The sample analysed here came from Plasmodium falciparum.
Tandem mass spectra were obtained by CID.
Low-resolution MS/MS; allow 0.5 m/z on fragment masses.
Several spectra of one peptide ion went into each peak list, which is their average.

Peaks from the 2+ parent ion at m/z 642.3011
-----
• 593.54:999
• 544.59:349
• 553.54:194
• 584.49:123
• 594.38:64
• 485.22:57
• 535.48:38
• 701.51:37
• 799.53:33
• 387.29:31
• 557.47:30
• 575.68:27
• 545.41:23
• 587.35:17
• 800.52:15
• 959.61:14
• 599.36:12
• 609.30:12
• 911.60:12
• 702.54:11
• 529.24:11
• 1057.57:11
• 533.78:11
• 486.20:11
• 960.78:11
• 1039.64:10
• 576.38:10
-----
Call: FRT[Phospho]PS[Phospho]FLKK
Match probability: 0.99
Alternatives: none
Modifications: phosphorylation on T3 and phosphorylation on S5
Calculated mass: 1282.5876 Da
Matched intensity: 57%
Stretches of unproven order: F1-T3, P4-S5, F6-K9
Explained peaks:
ion	m/z
b3-H3PO4	387.29
b3	485.22
b3 iso1	486.20
y4	535.48
precursor-H3PO4²⁺	593.54
y6-H3PO4	701.51
y6	799.53
y6 iso1	800.52
b7-H3PO4	911.60
b8-H3PO4	1039.64